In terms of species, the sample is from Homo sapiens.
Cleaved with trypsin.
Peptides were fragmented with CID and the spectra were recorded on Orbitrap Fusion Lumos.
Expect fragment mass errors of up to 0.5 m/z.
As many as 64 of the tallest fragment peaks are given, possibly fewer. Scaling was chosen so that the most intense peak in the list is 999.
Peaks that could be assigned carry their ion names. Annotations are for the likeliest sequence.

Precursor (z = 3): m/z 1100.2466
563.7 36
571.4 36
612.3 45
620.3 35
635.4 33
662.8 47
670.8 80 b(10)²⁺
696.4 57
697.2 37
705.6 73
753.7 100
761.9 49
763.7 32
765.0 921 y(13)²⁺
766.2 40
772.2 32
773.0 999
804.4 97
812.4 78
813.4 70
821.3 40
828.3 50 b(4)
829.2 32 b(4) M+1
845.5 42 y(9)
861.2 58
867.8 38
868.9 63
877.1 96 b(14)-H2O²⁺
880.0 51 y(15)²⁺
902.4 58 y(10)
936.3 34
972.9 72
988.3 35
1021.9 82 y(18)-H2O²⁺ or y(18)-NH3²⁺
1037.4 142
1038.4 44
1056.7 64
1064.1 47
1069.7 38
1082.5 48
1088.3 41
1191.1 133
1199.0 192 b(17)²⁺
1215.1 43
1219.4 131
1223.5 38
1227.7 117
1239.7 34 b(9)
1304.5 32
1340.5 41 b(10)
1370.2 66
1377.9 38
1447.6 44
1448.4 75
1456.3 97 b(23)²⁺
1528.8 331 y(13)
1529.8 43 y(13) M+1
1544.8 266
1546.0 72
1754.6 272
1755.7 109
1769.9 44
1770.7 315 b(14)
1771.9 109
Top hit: [+304.2071]-FSC[+57.0215]EP[+15.9949]AGGLTSLTEPPK[+304.2071]GPGFGVQAGL
Conf.: 55%
Close rivals: [+304.2071]-FSC[+57.0215]EPAGGLTSLTEPPK[+304.2071]GP[+15.9949]GFGVQAGL (prob. 5%)
Localization is not certain.
Observed mass: 3297.718 Da